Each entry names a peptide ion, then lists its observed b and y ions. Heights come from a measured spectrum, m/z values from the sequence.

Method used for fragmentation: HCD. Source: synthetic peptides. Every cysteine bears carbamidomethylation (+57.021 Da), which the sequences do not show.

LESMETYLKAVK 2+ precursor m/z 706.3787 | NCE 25
147.113 (25) [y1] 243.134 (50) [b2] 317.218 (25) [y3] 330.166 (25) [b3] 445.313 (8) [y4]
585.315 (100) [y10++] 649.837 (33) [y11++] 721.461 (17) [y6] 822.508 (33) [y7] 951.551 (33) [y8]
1082.591 (17) [y9] 1169.623 (75) [y10] 1265.645 (17) [b11]

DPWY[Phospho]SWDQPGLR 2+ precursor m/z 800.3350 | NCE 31
175.119 (30) [y1] 213.087 (31) [b2] 345.224 (5) [y3] 399.166 (35) [b3] 442.277 (88) [y4]
570.336 (69) [y5] 642.196 (29) [b4] 685.363 (30) [y6] 694.295 (19) [y10++] 729.228 (6) [b5]
742.822 (42) [y11++] 871.442 (25) [y7] 915.307 (5) [b6] 958.474 (100) [y8] 1201.504 (67) [y9]
1387.583 (26) [y10]

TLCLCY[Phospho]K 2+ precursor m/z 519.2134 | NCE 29
147.113 (28) [y1] 215.139 (18) [b2] 375.170 (4) [b3] 390.142 (14) [y2] 412.148 (24) [y5++]
468.690 (8) [y6++] 550.173 (34) [y3] 663.257 (42) [y4] 823.288 (100) [y5] 936.372 (3) [y6]

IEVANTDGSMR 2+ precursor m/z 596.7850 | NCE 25
175.119 (2) [y1] 243.134 (100) [b2] 306.159 (2) [y2] 342.202 (27) [b3] 390.669 (2) [y7++]
393.191 (1) [y3] 413.239 (9) [b4] 426.187 (1) [y8++] 450.213 (12) [y4] 475.722 (20) [y9++]
527.282 (3) [b5] 540.243 (4) [y10++] 565.240 (15) [y5] 628.330 (1) [b6] 666.288 (20) [y6]
780.331 (45) [y7] 851.368 (69) [y8] 950.436 (83) [y9] 1079.479 (12) [y10]

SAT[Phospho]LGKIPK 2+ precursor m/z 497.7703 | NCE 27
147.113 (13) [y1] 159.076 (24) [b2] 244.166 (100) [y2] 340.090 (23) [b3] 357.250 (16) [y3]
418.736 (10) [y7++] 453.174 (3) [b4] 454.254 (5) [y8++] 485.345 (5) [y4] 510.196 (3) [b5]
542.366 (78) [y5] 638.291 (12) [b6] 655.450 (37) [y6] 751.375 (34) [b7] 836.464 (9) [y7]
848.428 (2) [b8]

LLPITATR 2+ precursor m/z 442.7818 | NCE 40
175.119 (24) [y1] 224.629 (1) [y4++] 227.175 (2) [b2] 276.167 (11) [y2] 324.228 (1) [b3]
329.698 (3) [y6++] 347.204 (28) [y3] 386.240 (41) [y7++] 448.251 (100) [y4] 561.336 (12) [y5]
658.388 (9) [y6] 771.472 (8) [y7]

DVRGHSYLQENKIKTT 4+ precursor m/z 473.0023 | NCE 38
120.066 (100) [y1] 215.103 (5) [b2] 221.113 (26) [y2] 283.146 (82) [b5++] 295.697 (5) [y5++]
326.662 (97) [b6++] 349.208 (38) [y3] 352.719 (5) [y6++] 371.204 (15) [b3] 408.193 (100) [b7++]
413.231 (5) [y10+++] 428.225 (18) [b4] 442.242 (5) [y11+++] 462.292 (15) [y4] 464.735 (56) [b8++]
528.765 (28) [b9++] 537.811 (5) [y9++] 556.965 (3) [b14+++] 565.284 (54) [b5] 590.387 (10) [y5]
593.286 (13) [b10++] 650.307 (3) [b11++] 652.316 (41) [b6] 704.430 (5) [y6] 815.379 (33) [b7]
833.473 (3) [y7] 928.464 (23) [b8] 1056.522 (5) [b9]

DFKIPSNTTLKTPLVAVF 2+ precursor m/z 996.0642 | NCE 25
166.086 (2) [y1] 263.103 (2) [b2] 265.155 (3) [y2] 391.198 (30) [b3] 504.282 (100) [b4]
601.334 (2) [b5] 645.397 (8) [y6] 673.869 (2) [b12++] 744.427 (2) [y14++] 746.445 (4) [y7]
778.938 (8) [b14++] 800.969 (4) [y15++] 802.409 (2) [b7] 828.472 (24) [b15++] 863.991 (38) [b16++]
865.017 (8) [y16++] 874.540 (4) [y8] 903.457 (2) [b8] 913.525 (70) [b17++] 938.551 (15) [y17++]
1004.505 (3) [b9] 1117.589 (6) [b10] 1189.719 (2) [y11] 1245.684 (4) [b11] 1346.731 (4) [b12]
1487.847 (24) [y14]

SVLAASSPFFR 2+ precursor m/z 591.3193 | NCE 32
175.119 (8) [y1] 187.108 (66) [b2] 300.192 (42) [b3] 322.187 (2) [y2] 327.174 (1) [y5++]
371.229 (14) [b4] 442.266 (3) [b5] 469.256 (1) [y3] 566.309 (27) [y4] 653.341 (24) [y5]
740.373 (68) [y6] 811.410 (100) [y7] 882.447 (94) [y8] 995.531 (45) [y9]

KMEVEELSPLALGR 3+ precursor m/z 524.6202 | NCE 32
175.119 (5) [y1] 232.140 (7) [y2] 260.143 (1) [b2] 313.703 (69) [y6++] 345.224 (15) [y3]
357.219 (6) [y7++] 373.673 (1) [b6++] 389.185 (3) [b3] 416.262 (61) [y4] 473.731 (7) [b8++]
488.254 (6) [b4] 522.258 (2) [b9++] 529.346 (38) [y5] 617.296 (11) [b5] 626.398 (100) [y6]
713.430 (22) [y7] 746.339 (43) [b6] 826.515 (2) [y8] 859.423 (23) [b7] 946.455 (16) [b8]

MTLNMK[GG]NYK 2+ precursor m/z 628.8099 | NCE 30
147.113 (23) [y1] 233.095 (40) [b2] 310.176 (14) [y2] 346.180 (6) [b3] 424.219 (18) [y3]
512.766 (13) [y7++] 563.290 (13) [y8++] 666.357 (29) [y4] 797.397 (39) [y5] 911.440 (100) [y6]
1024.524 (76) [y7] 1125.572 (22) [y8]